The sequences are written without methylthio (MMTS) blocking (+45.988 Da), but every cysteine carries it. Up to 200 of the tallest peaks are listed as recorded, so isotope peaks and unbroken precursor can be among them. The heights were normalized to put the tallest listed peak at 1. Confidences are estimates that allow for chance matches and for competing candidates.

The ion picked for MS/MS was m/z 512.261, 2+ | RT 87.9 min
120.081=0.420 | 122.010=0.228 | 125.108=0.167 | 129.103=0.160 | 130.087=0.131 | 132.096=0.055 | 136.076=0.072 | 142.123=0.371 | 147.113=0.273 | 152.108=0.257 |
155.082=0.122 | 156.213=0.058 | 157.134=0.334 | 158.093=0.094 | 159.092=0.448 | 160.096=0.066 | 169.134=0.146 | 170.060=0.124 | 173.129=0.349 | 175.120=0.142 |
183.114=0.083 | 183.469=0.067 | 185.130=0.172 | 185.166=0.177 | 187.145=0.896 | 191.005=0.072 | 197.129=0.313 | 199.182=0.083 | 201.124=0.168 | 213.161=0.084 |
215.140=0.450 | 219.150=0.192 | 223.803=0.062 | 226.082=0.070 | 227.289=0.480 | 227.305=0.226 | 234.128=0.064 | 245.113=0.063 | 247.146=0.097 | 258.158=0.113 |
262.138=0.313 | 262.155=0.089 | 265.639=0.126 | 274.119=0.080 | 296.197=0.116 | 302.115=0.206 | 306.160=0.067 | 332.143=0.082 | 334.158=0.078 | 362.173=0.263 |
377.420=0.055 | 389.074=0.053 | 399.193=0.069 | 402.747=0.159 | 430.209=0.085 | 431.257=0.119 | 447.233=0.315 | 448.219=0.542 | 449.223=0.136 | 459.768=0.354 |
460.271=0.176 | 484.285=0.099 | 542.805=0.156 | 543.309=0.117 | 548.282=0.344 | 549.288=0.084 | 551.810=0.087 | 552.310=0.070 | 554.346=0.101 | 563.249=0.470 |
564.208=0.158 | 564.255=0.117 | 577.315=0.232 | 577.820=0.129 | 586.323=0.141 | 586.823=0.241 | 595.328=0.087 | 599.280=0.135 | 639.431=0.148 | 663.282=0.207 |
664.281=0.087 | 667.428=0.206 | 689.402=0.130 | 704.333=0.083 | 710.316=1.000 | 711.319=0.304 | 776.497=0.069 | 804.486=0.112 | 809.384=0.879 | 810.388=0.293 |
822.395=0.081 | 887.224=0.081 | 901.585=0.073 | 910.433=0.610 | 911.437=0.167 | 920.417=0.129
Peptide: LTVFDWDK
ID confidence: secure
Calculated monoisotopic mass: 1022.5073 Da; Share of listed intensity explained: 52%; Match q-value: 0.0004; Source protein: Protein C2-DOMAIN ABA-RELATED 10 (CAR10, Q9ZVF1); Organism: Arabidopsis thaliana; Observed mass: 1022.507 Da; Order not shown by the fragments: none
Assignments:
120.081 → F immonium
129.103 → y1-H2O
130.087 → y1-NH3
147.113 → y1
159.092 → W immonium
160.096 → W immonium iso1
173.129 → internal-TV-CO
183.114 → internal-TV-H2O
187.145 → a2
197.129 → b2-H2O
201.124 → internal-TV
215.140 → b2
219.150 → internal-VF-CO
245.113 → y2-NH3
247.146 → internal-VF
262.138 → y2
274.119 → internal-DW-CO
296.197 → b3-H2O
302.115 → internal-DW
362.173 → internal-VFD
430.209 → y3-H2O
448.219 → y3
449.223 → y3 iso1
563.249 → y4
564.208 → internal-FDWD
564.255 → y4 iso1
710.316 → y5
711.319 → y5 iso1
809.384 → y6
810.388 → y6 iso1
910.433 → y7
911.437 → y7 iso1

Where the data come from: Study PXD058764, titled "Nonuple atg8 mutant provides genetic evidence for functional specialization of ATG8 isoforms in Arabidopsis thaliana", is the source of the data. Source organism: Arabidopsis thaliana. Conditions of this sample: strain: Col-0; material: seedlings, 7-day-old; extract: streptavidin pull-down of biotinylated proteins, on-bead trypsin digest. The peptides result from digestion with trypsin. The instrument was Orbitrap Exploris 480, and the fragmentation method was HCD.